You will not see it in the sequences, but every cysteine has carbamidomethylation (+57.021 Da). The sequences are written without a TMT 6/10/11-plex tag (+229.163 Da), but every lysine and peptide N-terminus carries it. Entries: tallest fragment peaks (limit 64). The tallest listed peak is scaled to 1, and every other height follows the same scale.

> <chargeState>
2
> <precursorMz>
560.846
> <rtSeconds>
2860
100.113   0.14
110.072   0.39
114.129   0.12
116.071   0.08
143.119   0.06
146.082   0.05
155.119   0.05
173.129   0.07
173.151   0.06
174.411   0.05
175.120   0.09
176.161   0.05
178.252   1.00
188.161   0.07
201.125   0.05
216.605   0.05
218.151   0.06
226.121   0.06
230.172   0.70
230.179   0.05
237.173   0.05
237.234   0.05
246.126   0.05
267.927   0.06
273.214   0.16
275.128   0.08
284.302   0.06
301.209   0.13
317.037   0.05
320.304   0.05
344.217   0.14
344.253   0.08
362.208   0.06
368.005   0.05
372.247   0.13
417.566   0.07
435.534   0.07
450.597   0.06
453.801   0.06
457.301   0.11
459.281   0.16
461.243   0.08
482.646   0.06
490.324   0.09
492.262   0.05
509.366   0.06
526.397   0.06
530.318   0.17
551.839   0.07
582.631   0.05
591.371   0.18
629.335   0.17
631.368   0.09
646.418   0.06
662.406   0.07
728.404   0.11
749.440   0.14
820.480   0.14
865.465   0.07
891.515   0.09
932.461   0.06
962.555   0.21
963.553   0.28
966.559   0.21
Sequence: AASATGGK
Confidence: very high
Mods: only the fixed ones | Elemental formula: C42[13C]8H87N11[15N]2O15 | Calculated mass: 1119.6654 Da | From protein: Anaerobic ribonucleoside-triphosphate reductase (Dhaf_0351, B8G1P5) | Location: 27-34 | Observed mass: 1119.677 Da | Stretches of unproven order: G6-K8
Ion assignments: 230.172 is whole tag, 273.214 is a1, 301.209 is b1, 344.253 is a2, 372.247 is b2, 459.281 is b3, 490.324 is y3, 530.318 is b4, 551.839 is p-H2O^2, 591.371 is y4, 631.368 is b5, 662.406 is y5, 749.440 is y6, 820.480 is y7

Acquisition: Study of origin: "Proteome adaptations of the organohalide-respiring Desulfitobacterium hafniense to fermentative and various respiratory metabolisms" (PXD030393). The sample analysed here came from Desulfitobacterium hafniense DCB-2. Conditions of this sample: strain: DCB-2; material: cells; extract: OFF-Gel peptide fraction; fraction: 12. Protease: trypsin. Mass spectrometer: Orbitrap Fusion Lumos. Fragmentation method: HCD.